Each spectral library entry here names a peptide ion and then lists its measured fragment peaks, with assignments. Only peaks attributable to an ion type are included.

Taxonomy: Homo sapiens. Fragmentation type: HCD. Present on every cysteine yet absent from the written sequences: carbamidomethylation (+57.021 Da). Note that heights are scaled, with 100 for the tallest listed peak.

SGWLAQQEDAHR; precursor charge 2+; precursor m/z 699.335
110.072 5 H immonium
159.093 74 W immonium
175.120 24 y1
185.130 3 internal LA
187.073 3 internal DA
244.109 3 internal GW
312.180 10 y2
331.142 88 b3
383.218 22 y3
433.696 4 y7-NH3 2+
444.227 16 b4
477.725 8 y8 2+
487.273 6 a5
498.246 13 y4
515.266 15 b5
534.272 18 y9 2+
627.287 23 y5
655.813 3 y11 2+
690.331 9 prec-H2O 2+
737.337 3 y6-H2O
738.322 3 y6-NH3
755.347 43 y6
865.399 13 y7-H2O
866.378 19 y7-NH3
883.407 51 y7
954.444 100 y8
1067.528 24 y9
Conf.: 0.99

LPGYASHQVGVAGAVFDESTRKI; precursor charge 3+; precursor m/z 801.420
120.081 14 F immonium
155.081 15 internal PG
183.149 13 a2
318.145 17 internal PGY
389.181 17 internal PGYA
427.712 20 b8 2+
477.244 11 b9 2+
498.263 16 y8 2+
505.756 33 b10 2+
517.345 11 y4
547.794 18 y9 2+
555.290 13 b11 2+
589.296 21 b6
604.380 33 y5
611.823 11 y11 2+
619.320 26 b13 2+
654.834 13 b14 2+
726.354 14 b7
733.419 65 y6
763.724 29 y22 3+
830.437 23 y7-H2O
848.446 60 y7
854.415 13 b8
953.488 14 b9
978.499 11 y8-NH3
995.515 100 y8
1010.501 15 b10
1094.579 35 y9
1096.559 25 y21 2+
1109.570 12 b11
1165.609 14 y10
1222.640 35 y11
1293.677 25 y12
1308.661 13 b14
Conf.: 0.99

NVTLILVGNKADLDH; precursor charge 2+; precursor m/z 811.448
110.072 26 H immonium
156.077 100 y1
186.125 20 a2
214.119 15 b2
271.104 25 y2
297.157 29 b3-H2O
384.188 18 y3
410.242 87 b4-H2O
428.252 22 b4
570.257 19 y5
869.414 92 y8
1081.575 54 y10
Conf.: 0.99

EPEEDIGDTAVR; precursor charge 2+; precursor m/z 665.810
158.092 1 y1-NH3
175.119 20 y1
209.092 17 b2-H2O
227.066 2 internal ED-H2O
227.102 2 b2
241.081 23 internal EE-H2O
245.077 2 internal ED
257.160 2 y2-NH3
259.092 13 internal EE
274.186 6 y2
328.196 1 y3-NH3
338.135 24 b3-H2O
345.223 7 y3
356.108 34 internal EED-H2O
356.149 2 b3
374.118 14 internal EED
428.258 2 y4-H2O
429.248 1 y4-NH3
446.272 53 y4
467.177 2 b4-H2O
561.298 13 y5
582.205 15 b5-H2O
601.294 4 y11 2+
618.320 100 y6
731.405 35 y7
846.430 23 y8
957.464 2 y9-H2O
975.471 8 y9
1086.514 2 y10-H2O
1104.512 4 y10
Conf.: 0.99

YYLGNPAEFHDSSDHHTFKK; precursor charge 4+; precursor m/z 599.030
110.072 6 H immonium
120.082 5 F immonium
129.103 13 y1-H2O
130.087 5 y1-NH3
136.076 100 Y immonium
147.113 8 y1
171.113 8 internal LG
172.073 5 internal GN
249.160 11 internal YL-CO
277.156 4 internal YL
285.157 9 internal LGN
298.141 5 internal PAE
299.140 85 a2
327.135 26 b2
399.226 11 y6 2+
523.327 5 y4
543.774 5 y9 2+
594.945 27 y15 3+
632.961 6 y16 3+
660.379 5 y5
669.818 6 y11 2+
689.663 4 y18 3+
743.353 6 y12 2+
743.853 7 y12 2+ M+1
797.445 6 y6
798.867 4 y13-H2O 2+
807.875 9 y13 2+
843.392 11 y14 2+
882.906 11 y15-H2O 2+
891.916 57 y15 2+
948.935 4 y16 2+
949.437 5 y16 2+ M+1
968.942 8 y17-NH3 2+
977.448 18 y17 2+
1069.512 9 y9-NH3
1086.533 6 y9
Conf.: 0.99

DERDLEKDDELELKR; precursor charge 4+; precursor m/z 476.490
175.121 39 y1
208.655 49 y3 2+
264.171 16 y4-H2O 2+
303.217 43 y2
329.718 45 y5 2+
382.549 14 y9 3+
401.181 16 b3
416.301 80 y3
447.740 18 y14 4+
447.990 17 y14 4+ M+1
463.256 44 y11 3+
463.592 45 y11 3+ M+1
471.990 24 prec-H2O 4+
472.241 19 prec-NH3 4+
509.271 49 y8 2+
516.209 80 b4
545.345 71 y4
558.742 21 b9 2+
573.316 54 y9 2+
601.295 13 a5
623.269 40 b10 2+
623.772 43 b10 2+ M+1
629.290 21 b5
658.431 19 y5
730.340 11 a6
758.341 100 b6
Conf.: 0.90